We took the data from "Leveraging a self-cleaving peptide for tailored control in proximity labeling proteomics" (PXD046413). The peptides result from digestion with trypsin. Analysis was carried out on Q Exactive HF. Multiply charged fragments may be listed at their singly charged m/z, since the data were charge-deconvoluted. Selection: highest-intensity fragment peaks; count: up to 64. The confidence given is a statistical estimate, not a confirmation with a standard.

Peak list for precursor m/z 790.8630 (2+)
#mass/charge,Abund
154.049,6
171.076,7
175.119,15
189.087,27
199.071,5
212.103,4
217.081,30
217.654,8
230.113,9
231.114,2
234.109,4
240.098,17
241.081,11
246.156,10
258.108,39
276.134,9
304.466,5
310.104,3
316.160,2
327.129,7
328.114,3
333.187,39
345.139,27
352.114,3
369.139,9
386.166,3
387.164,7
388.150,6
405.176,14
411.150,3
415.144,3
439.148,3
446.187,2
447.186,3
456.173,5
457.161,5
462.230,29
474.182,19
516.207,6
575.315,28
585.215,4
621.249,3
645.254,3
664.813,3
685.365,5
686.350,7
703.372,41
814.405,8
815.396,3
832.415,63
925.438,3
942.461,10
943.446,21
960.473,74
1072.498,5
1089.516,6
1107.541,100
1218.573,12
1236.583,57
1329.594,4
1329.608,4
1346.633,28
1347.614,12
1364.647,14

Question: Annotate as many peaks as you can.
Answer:
1107.541,y_9
960.473,y_8
832.415,y_7
1236.583,y_10
703.372,y_6
333.187,y_3
258.108,int(EQ)
217.081,b_2
462.230,y_4
575.315,y_5
1346.633,y_11-H2O
189.087,a_2
345.139,b_3
943.446,y_8-NH3
474.182,b_4
240.098,int(EQ-H2O)
175.119,y_1
1364.647,y_11
405.176,int(QEF)
1218.573,y_10-H2O
1347.614,y_11-NH3
246.156,y_2
942.461,y_8-H2O
230.113,int(EQ-CO)
276.134,int(FQ)
814.405,y_7-H2O
686.350,y_6-NH3
327.129,b_3-H2O
387.164,int(QEF-H2O)
685.365,y_6-H2O
456.173,b_4-H2O
199.071,b_2-H2O
621.249,b_5
328.114,b_3-NH3
386.166,int(QEQ)
231.114,int(EQ-CO) iso1
446.187,a_4
316.160,y_3-NH3

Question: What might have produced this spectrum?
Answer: SEQEFQEQLESAR (very high)

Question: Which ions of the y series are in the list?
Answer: y1, y2, y3, y4, y5, y6, y7, y8, y9, y10 and y11.

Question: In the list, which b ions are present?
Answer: b2, b3, b4 and b5.

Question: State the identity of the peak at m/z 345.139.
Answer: m/z: 345.139 | Ion: b_3 | Description: the first 3 residues (SEQ), charge 1+

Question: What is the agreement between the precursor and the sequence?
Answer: The calculated m/z is 790.8630, so the error is 0.0 ppm.